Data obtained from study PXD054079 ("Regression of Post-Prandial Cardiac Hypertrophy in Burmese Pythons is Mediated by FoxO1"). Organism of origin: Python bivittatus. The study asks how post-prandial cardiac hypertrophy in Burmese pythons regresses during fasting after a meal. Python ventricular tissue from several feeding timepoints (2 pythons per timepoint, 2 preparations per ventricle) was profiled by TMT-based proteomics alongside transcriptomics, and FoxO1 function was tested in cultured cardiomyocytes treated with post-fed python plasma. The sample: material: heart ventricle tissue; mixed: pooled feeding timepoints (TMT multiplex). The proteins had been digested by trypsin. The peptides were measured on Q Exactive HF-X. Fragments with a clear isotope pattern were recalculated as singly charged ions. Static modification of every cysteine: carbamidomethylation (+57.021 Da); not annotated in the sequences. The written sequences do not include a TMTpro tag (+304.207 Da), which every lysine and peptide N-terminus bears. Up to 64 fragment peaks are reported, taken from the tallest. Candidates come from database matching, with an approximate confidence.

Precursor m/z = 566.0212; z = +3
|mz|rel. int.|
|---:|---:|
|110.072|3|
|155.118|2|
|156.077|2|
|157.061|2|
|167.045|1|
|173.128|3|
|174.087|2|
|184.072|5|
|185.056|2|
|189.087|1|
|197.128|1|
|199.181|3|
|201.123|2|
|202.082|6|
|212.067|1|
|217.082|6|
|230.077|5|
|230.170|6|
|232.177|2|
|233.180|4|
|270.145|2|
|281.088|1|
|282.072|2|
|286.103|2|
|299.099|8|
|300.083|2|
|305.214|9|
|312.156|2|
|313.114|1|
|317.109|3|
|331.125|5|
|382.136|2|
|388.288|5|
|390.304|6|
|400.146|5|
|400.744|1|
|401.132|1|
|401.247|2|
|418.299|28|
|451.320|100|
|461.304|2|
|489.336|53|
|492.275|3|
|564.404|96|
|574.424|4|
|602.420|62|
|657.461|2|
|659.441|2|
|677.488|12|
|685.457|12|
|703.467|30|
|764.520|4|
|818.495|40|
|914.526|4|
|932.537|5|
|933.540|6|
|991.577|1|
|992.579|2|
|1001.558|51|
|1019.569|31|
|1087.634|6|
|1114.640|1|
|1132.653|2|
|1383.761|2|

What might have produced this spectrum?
{"IALTDNSLIK": 0.99}

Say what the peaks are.
451.320 y(1), 564.404 y(2), 677.488 y(3), 764.520 y(4), 418.299 b(1), 489.336 b(2), 602.420 b(3), 703.467 b(4), 818.495 b(5), 932.537 b(6), 1019.569 b(7), 1132.653 b(8), 685.457 b(4)-H2O, 914.526 b(6)-H2O, 1001.558 b(7)-H2O, 1114.640 b(8)-H2O, 390.304 a(1), 574.424 a(3), 991.577 a(7), 173.128 internal SL-CO, 174.087 internal NS-CO, 184.072 internal NS-H2O, 189.087 internal TD-CO, 201.123 internal SL, 202.082 internal NS, 217.082 internal TD, 230.077 internal DN, 299.099 internal DNS-H2O, 313.114 internal TDN-H2O, 317.109 internal DNS, 331.125 internal TDN, 305.214 intact tag

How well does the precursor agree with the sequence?
The mass error is -0.6 ppm, as the calculated m/z is 566.0215.